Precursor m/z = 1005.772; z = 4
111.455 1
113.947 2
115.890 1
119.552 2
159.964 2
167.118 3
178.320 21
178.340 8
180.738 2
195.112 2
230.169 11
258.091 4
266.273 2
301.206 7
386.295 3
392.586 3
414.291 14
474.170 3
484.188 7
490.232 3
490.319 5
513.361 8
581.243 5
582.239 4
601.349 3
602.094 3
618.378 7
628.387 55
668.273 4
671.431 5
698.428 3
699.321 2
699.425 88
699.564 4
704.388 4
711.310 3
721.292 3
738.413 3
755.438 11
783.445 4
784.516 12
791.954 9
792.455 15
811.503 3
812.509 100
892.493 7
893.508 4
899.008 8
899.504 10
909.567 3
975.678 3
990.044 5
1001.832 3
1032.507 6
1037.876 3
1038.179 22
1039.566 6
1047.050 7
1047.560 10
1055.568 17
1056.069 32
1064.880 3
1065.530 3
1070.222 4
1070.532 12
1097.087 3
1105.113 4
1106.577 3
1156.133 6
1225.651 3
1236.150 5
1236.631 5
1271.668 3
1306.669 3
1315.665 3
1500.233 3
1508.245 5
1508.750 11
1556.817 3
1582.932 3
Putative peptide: (tmt)-AIVDALPPPC(cam)ESAC(cam)TVPTDVDK(tmt)WFHHQK(tmt)N 99%
Modifications: a TMT 6/10/11-plex tag on the N-terminus, carbamidomethylation on C10, carbamidomethylation on C14, a TMT 6/10/11-plex tag on K22 and a TMT 6/10/11-plex tag on K28 | Molecular formula: C171[13C]12H282N43[15N]3O51S2 | Cleavages seen: 17 of 28 | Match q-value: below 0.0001 | Organism: Homo sapiens | Residues the ladder does not order: P8-T15, P17-D19, V20-D21, K28-N29
Peak assignments:
| m/z | ion |
|---|---|
| 812.509 | b_6+ |
| 699.425 | b_5+ |
| 628.387 | b_4+ |
| 1056.069 | y_13++ iso1 |
| 1055.568 | y_13++ |
| 792.455 | y_8++ iso1 |
| 414.291 | b_2+ |
| 784.516 | a_6+ |
| 755.438 | y_4+ |
| 230.169 | intact tag |
| 899.504 | y_10++ iso1 |
| 1047.560 | y_13-NH3++ iso1 |
| 791.954 | y_8++ |
| 899.008 | y_10++ |
| 513.361 | b_3+ |
| 892.493 | y_5+ |
| 1047.050 | y_13-NH3++ |
| 484.188 | internal PPC(cam)E |
| 301.206 | b_1+ |
| 618.378 | y_3+ |
| 1039.566 | y_6+ |
| 581.243 | internal PPPC(cam)E |
| 671.431 | a_5+ |
| 490.319 | y_2+ |
| 783.445 | y_8-NH3++ |
| 258.091 | internal PC(cam) |
| 668.273 | internal PPPC(cam)ES |
| 1105.113 | y_14++ |
| 601.349 | y_3-NH3+ |
| 909.567 | b_7+ |
| 738.413 | y_4-NH3+ |
| 1225.651 | y_7+ |
| 167.118 | internal PP-CO |
| 386.295 | a_2+ |
| 195.112 | internal PP |

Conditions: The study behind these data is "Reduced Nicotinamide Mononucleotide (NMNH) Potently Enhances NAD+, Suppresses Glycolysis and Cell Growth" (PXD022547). Sampled organism(s): Homo sapiens. Recorded for this sample: material: cultured cells. Enzyme: trypsin. Peptides were fragmented with HCD and the spectra were recorded on Orbitrap Fusion Lumos.